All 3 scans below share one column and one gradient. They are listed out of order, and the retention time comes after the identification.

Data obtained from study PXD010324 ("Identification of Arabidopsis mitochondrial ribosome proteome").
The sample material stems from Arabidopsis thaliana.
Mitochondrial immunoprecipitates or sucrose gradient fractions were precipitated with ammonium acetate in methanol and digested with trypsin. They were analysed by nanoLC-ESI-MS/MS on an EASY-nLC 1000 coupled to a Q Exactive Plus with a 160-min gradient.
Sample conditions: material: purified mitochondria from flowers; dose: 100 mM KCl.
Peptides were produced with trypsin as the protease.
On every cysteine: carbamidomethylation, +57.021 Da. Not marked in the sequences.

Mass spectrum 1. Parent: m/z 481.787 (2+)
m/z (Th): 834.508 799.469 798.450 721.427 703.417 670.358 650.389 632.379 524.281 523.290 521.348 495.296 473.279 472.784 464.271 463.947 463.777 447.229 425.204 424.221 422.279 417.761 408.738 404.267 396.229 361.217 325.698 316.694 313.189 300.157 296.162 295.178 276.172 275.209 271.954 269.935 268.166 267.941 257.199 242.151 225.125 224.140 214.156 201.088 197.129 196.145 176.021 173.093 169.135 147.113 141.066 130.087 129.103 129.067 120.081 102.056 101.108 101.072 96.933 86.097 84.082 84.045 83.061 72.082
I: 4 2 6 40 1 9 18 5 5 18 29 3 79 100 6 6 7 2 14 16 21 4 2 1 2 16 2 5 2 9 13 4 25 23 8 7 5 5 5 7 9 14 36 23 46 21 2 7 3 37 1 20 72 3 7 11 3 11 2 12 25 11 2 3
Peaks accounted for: 147.113 (y1 +K); 275.209 (y2 +K); 422.279 (y3 +F); 521.348 (y4 +V); 650.389 (y5 +E); 325.698 (y5++); 721.427 (y6 +A); 361.217 (y6++); 834.508 (y7 +L); 417.761 (y7++); 242.151 (b2 +QL); 313.189 (b3 +A); 408.738 (b7++); 129.103 (y1-H2O); 130.087 (y1-NH3); 257.199 (y2-H2O); 404.267 (y3-H2O); 632.379 (y5-H2O); 316.694 (y5-H2O++); 703.417 (y6-H2O); 224.140 (b2-H2O); 225.125 (b2-NH3); 295.178 (b3-H2O); 296.162 (b3-NH3); 424.221 (b4-H2O); 425.204 (b4-NH3); 523.290 (b5-H2O); 670.358 (b6-H2O); 798.450 (b7-H2O); 101.072 (a1); 214.156 (a2); 472.784 (parent-H2O++); 473.279 (parent-NH3++); 173.093 (int. AE-CO); 201.088 (int. AE); 276.172 (int. FK); 300.157 (int. AEV); 447.229 (int. AEVF); 72.082 (Imm-V); 84.045 (Imm-E-H2O); 84.082 (Imm-K-NH3); 86.097 (Imm-L/I); 101.108 (Imm-K); 102.056 (Imm-E); 120.081 (Imm-F)
Suggested sequence: QLAEVFKK
Confidence: near certain, 99%
Elution time: 49.4 minutes

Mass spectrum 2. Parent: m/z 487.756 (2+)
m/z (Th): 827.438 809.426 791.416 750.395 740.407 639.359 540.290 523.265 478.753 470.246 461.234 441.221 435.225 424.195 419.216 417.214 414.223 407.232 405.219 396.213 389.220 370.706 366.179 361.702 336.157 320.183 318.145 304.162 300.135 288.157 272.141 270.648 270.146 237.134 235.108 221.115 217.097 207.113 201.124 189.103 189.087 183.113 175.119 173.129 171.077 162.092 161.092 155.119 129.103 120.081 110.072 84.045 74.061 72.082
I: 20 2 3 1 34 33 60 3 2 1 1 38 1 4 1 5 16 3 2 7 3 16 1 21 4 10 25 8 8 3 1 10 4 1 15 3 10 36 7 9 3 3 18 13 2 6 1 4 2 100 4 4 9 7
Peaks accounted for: 175.119 (y1 +R); 304.162 (y2 +E); 441.221 (y3 +H); 540.290 (y4 +V); 270.648 (y4++); 639.359 (y5 +V); 320.183 (y5++); 740.407 (y6 +T); 370.706 (y6++); 827.438 (y7 +S); 414.223 (y7++); 235.108 (b2 +FS); 336.157 (b3 +T); 435.225 (b4 +V); 424.195 (y3-NH3); 523.265 (y4-NH3); 361.702 (y6-H2O++); 809.426 (y7-H2O); 405.219 (y7-H2O++); 217.097 (b2-H2O); 318.145 (b3-H2O); 417.214 (b4-H2O); 207.113 (a2); 407.232 (a4); 478.753 (parent-H2O++); 161.092 (int. ST-CO); 171.077 (int. ST-H2O); 173.129 (int. TV-CO); 183.113 (int. TV-H2O); 189.087 (int. ST); 201.124 (int. TV); 237.134 (int. VH); 270.146 (int. STV-H2O); 288.157 (int. STV); 366.179 (int. VHE); 72.082 (Imm-V); 74.061 (Imm-T); 84.045 (Imm-E-H2O); 110.072 (Imm-H); 120.081 (Imm-F)
Suggested sequence: FSTVVHER
Confidence: near certain, 99%
Elution time: 37.3 minutes

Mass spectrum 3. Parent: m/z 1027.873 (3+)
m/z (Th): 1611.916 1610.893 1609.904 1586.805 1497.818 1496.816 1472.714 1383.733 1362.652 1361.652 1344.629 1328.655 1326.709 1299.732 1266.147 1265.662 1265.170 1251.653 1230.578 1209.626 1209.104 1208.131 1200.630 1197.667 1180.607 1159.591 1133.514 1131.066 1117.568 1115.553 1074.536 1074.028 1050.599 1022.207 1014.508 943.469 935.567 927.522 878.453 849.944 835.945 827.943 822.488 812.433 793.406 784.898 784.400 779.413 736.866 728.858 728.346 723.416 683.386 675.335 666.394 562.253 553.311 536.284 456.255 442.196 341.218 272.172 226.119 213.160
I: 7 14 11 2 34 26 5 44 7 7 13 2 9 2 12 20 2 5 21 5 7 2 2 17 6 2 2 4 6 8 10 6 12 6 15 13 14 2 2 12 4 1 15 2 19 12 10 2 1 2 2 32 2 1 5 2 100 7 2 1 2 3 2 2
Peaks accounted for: 272.172 (y2 +PR); 456.255 (y4 +PS); 553.311 (y5 +P); 666.394 (y6 +I); 723.416 (y7 +G); 822.488 (y8 +V); 935.567 (y9 +L); 1050.599 (y10 +D); 1197.667 (y11 +F); 1326.709 (y12 +E); 1383.733 (y13 +G); 1496.816 (y14 +L); 1609.904 (y15 +L); 213.160 (b2 +VL); 341.218 (b3 +Q); 683.386 (b6 +GER); 812.433 (b7 +E); 943.469 (b8 +M); 1014.508 (b9 +A); 1115.553 (b10 +T); 1230.578 (b11 +D); 1344.629 (b12 +N); 1472.714 (b13 +K); 736.866 (b13++); 793.406 (b14++ +L); 849.944 (b15++ +L); 878.453 (b16++ +G); 1074.028 (b19++ +EFD); 1265.170 (b23++); 536.284 (y5-NH3); 728.346 (b13-NH3++); 784.400 (b14-H2O++); 784.898 (b14-NH3++); 1022.207 (parent-NH3+++); 1074.536 (b19++ isotope); 1497.818 (y14 isotope); 1610.893 (y15 isotope)
Suggested sequence: VLQGEREMATDNKLLGEFDLVGIPPSPR
Confidence: near certain, 99%
Elution time: 134.8 minutes